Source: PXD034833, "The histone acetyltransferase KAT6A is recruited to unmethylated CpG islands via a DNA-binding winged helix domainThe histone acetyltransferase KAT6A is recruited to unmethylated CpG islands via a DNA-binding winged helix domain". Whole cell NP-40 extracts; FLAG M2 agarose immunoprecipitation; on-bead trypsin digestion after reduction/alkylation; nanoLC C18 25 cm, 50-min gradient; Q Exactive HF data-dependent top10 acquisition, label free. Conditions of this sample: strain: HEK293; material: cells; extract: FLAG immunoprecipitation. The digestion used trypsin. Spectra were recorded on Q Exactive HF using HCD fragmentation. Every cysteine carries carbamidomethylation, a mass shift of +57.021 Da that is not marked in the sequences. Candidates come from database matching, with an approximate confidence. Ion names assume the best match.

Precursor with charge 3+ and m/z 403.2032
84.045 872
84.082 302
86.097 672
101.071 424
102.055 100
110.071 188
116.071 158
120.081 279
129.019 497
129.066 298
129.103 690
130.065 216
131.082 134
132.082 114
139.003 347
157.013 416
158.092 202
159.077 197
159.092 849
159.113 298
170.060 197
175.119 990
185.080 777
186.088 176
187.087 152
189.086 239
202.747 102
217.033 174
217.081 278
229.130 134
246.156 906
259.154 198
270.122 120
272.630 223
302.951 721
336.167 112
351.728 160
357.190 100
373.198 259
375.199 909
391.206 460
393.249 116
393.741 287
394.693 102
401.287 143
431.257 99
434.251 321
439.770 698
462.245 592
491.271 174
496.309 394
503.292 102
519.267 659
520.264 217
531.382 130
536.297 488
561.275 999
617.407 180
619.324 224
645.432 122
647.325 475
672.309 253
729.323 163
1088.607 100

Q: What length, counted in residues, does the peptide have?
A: Number of residues: 10.

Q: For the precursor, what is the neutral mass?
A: Using (m/z − 1.00728) × 3, the mass is 1206.588 Da.

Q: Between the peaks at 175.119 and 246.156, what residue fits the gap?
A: The gap equals 71.037 and corresponds to alanine (A), which has a residue mass of 71.037.

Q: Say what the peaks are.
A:
175.119 → y1
246.156 → y2
375.199 → y3
561.275 → y4
391.206 → b3
462.245 → b4
519.267 → b5
647.325 → b6
158.092 → y1-NH3
229.130 → y2-NH3
357.190 → y3-H2O
272.630 → y4-NH3 2+
672.309 → y5-NH3
336.167 → y5-H2O 2+
373.198 → b3-H2O
434.251 → a4
491.271 → a5
84.045 → imm. E-H2O
101.071 → imm. Q
102.055 → imm. E
120.081 → imm. F
159.092 → imm. W

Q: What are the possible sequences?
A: RFSAGQWEAR
Assignment confidence: 99%
Next best: -

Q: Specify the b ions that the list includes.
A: b3, b4, b5 and b6.